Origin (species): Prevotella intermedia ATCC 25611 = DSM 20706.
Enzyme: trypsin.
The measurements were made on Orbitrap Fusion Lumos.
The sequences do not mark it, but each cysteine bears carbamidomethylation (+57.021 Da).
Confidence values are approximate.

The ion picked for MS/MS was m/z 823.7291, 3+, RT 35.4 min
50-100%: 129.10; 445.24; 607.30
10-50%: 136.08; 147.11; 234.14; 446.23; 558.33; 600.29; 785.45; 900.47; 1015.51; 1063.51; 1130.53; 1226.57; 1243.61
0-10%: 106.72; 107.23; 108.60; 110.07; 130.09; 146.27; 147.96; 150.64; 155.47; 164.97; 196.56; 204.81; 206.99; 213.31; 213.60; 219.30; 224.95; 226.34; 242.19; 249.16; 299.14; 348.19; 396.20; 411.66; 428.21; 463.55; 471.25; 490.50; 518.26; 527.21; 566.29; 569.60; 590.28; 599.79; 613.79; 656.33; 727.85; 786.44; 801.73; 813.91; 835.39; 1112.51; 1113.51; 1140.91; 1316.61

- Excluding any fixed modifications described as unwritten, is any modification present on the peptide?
  Yes, it is modified: deamidation on N14.

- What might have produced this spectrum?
  IKNDKGEDYYLDDN[Deamidated]GGILPNSK
Confidence: 0.98

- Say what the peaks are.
  - y1-H2O, 129.10
- y1-NH3, 130.09
- Y immonium, 136.08
- y1, 147.11
- y2, 234.14
- b2, 242.19
- int(PNS), 299.14
- y3, 348.19
- y4-NH3, 428.21
- y4, 445.24
- b4, 471.25
- y5, 558.33
- b10²⁺, 613.79
- b12²⁺, 727.85
- y8, 785.45
- y9, 900.47
- y10, 1015.51
- b9, 1063.51
- y11-H2O, 1112.51
- y11-NH3, 1113.51
- y11, 1130.53
- b10, 1226.57
- y12, 1243.61

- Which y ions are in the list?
  y1, y2, y3, y4, y5, y8, y9, y10, y11 and y12.

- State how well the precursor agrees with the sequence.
  That is an error of -2.1 ppm, since the calculated m/z is 823.7308.

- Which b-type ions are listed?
  b2, b4, b9, b10 and b12.

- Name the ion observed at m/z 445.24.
  Peak at m/z 445.24, assigned y4: the last 4 residues (PNSK), charge 1+.